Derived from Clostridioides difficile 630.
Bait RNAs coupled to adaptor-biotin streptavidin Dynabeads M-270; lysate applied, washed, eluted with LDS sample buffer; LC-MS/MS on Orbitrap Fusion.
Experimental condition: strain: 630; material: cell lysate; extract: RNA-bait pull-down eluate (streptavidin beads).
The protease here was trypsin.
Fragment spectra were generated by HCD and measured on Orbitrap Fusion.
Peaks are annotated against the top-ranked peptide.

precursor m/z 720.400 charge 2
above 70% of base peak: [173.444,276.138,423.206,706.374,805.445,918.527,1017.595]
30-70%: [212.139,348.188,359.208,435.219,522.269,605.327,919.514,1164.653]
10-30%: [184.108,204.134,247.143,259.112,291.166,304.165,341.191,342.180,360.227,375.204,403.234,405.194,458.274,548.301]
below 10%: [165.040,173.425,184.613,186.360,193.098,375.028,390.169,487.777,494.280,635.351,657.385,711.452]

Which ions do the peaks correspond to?
y2 +GK at 204.134 | y3 +S at 291.166 | y4 +G at 348.188 | y5 +S at 435.219 | y6 +L at 548.301 | y7 +G at 605.327 | y8 +T at 706.374 | y9 +V at 805.445 | y10 +I at 918.527 | y11 +V at 1017.595 | y12 +F at 1164.653 | b2 +M[Oxidation]K at 276.138 | b3 +F at 423.206 | b4 +V at 522.269 | b5 +I at 635.351 | b2-64 at 212.139 | b2-17 at 259.112 | b3-64 at 359.208 | b3-18 at 405.194 | b4-64 at 458.274 | a4 at 494.280 | int(FV) at 247.143 | int(FVI) at 360.227

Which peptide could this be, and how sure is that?
M[Oxidation]KFVIVTGLSGSGK, 99%

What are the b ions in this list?
b2, b3, b4 and b5.

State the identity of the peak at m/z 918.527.
Peak m/z 918.527 -> y10: the last 10 residues (IVTGLSGSGK), charge 1+.

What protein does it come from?
Nucleotide-binding protein CD630_34000 (CD630_34000, Q180P8), residues 1 to 14.